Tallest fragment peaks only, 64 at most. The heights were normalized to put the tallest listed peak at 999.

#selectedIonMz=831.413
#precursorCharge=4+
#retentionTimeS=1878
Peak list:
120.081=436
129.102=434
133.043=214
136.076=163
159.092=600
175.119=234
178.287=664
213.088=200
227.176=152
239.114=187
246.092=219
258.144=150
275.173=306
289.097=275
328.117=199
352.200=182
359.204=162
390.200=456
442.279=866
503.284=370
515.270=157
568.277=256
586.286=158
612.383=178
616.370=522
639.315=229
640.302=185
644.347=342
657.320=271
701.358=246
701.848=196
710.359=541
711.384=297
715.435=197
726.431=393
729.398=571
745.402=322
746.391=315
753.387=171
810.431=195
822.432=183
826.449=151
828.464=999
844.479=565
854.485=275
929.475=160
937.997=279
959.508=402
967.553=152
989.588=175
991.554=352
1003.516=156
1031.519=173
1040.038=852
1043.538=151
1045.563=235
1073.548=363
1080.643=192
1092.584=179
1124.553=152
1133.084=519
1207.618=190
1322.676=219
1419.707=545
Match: ETGANLAIC(cam)QWGFDDEANHLLLQNGLPAVR, 90%
PTMs: carbamidomethylation on C9; Theoretical neutral mass: 3321.6201 Da; Backbone bonds with an ion: 12 of 29; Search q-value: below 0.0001; Neutral mass: 3321.623 Da; Order not shown by the fragments: E1-T2, G3-L6, I8-Q10, G12-F13, D14-L20, G25-L26, P27-V29
Peak labels: {"y1": 175.119, "y4": 442.279, "y6": 612.383, "y7": 726.431, "y8": 854.485, "y10": 1080.643, "y17²⁺": 937.997, "y19²⁺": 1040.038, "y20²⁺": 1133.084, "y28³⁺": 1031.519, "b6": 586.286, "b7": 657.320, "y17-NH3²⁺": 929.475, "y20-NH3²⁺": 1124.553, "b2-H2O": 213.088, "b6-H2O": 568.277, "b7-H2O": 639.315, "b7-NH3": 640.302, "b8-NH3": 753.387, "Imm-F": 120.081, "Imm-C(cam)": 133.043, "Imm-W": 159.092}

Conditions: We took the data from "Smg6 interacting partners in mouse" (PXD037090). Taxonomy: Mus musculus. Adult mouse testis lysate in nondenaturing buffer; IP with anti-SMG6, anti-SMG7 or rabbit IgG on Dynabeads Protein G; washed; nanoLC (C18, 30 min gradient) Orbitrap MS with HCD data-dependent acquisition. Recorded for this sample: material: chromatoid body from testis; genotype: control (Smg6 floxed, Ngn3-Cre negative); extract: DDX4 immunoprecipitation (chromatoid body isolation). Proteins were cut into peptides with trypsin. These are HCD spectra acquired on LTQ Orbitrap Elite.